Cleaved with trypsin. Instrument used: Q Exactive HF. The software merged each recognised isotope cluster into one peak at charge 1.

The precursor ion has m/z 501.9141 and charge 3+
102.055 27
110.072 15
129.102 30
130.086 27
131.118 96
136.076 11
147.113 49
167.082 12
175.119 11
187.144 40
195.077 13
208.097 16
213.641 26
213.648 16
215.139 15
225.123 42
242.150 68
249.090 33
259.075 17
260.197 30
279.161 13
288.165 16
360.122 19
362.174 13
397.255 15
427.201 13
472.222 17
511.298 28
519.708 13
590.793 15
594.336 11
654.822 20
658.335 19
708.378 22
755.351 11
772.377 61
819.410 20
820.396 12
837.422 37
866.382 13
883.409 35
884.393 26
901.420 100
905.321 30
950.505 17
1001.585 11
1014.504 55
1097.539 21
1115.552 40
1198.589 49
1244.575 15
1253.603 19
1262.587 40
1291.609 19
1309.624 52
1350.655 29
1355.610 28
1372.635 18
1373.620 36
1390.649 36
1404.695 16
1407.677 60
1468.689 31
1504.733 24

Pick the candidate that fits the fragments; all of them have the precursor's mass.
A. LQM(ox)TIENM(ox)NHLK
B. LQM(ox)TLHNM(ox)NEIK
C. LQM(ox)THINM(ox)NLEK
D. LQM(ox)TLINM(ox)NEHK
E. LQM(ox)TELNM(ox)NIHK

A (LQM(ox)TIENM(ox)NHLK).

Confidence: firm, 99%
Assigned peaks:
- 102.055: immonium E
- 110.072: immonium H
- 129.102: y1-H2O
- 130.086: y1-NH3
- 147.113: y1
- 187.144: int(TI-CO)
- 215.139: int(TI)
- 225.123: b2-NH3
- 242.150: b2
- 249.090: int(M(ox)T)
- 260.197: y2
- 362.174: int(M(ox)TI)
- 397.255: y3
- 472.222: b4-H2O
- 511.298: y4
- 594.336: y5-CH4SO
- 658.335: y5
- 708.378: y6-CH4SO
- 755.351: y6-NH3
- 772.377: y6
- 837.422: y7-CH4SO
- 883.409: y7-H2O
- 884.393: y7-NH3
- 901.420: y7
- 950.505: y8-CH4SO
- 1014.504: y8
- 1097.539: y9-H2O
- 1115.552: y9
- 1198.589: y10-CH4SO
- 1244.575: y10-H2O
- 1262.587: y10
- 1372.635: y11-H2O
- 1373.620: y11-NH3
- 1390.649: y11